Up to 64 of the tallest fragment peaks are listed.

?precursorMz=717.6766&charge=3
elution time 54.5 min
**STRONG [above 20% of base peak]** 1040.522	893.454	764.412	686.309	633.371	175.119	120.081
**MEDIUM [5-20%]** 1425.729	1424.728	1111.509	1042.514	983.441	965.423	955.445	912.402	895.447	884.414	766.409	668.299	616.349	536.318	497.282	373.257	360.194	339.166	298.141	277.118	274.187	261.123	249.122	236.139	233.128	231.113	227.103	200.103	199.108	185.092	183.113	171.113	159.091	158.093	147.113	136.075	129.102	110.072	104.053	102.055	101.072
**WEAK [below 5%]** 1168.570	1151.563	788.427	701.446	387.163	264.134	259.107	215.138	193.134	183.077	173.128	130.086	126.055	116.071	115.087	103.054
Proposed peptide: EK[Acetyl]DRDPEAQFEMPYVVR
Match probability: 65%
Other possibilities: [Acetyl]-EKDRDPEAQFEMPYVVR (20%)
The site of the modification is ambiguous.
Protein: Protein arginine N-methyltransferase 5 (PRMT5, O14744); Position in protein: 489-505; Protein's organism: Homo sapiens
Peak annotations under the best match: 175.119 is y1, 274.187 is y2, 373.257 is y3, 536.318 is y4, 633.371 is y5, 764.412 is y6, 893.454 is y7, 1040.522 is y8, 1168.570 is y9, 686.309 is b5, 912.402 is b7, 983.441 is b8, 1111.509 is b9, 158.093 is y1-NH3, 616.349 is y5-NH3, 1151.563 is y9-NH3, 668.299 is b5-H2O, 965.423 is b8-H2O, 102.055 is a1, 884.414 is a7, 955.445 is a8, 199.108 is internal PE-CO, 200.103 is internal AQ, 227.103 is internal PE, 233.128 is internal PY-CO, 249.122 is internal FE-CO, 259.107 is internal FE-H2O, 261.123 is internal PY, 277.118 is internal FE, 298.141 is internal PEA, 360.194 is internal PYV, 387.163 is internal DRD, 101.072 is imm. Q, 104.053 is imm. M, 120.081 is imm. F, 136.075 is imm. Y

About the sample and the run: Origin (species): Homo sapiens. The proteins underwent trypsin digestion. Setup: Q Exactive, HCD.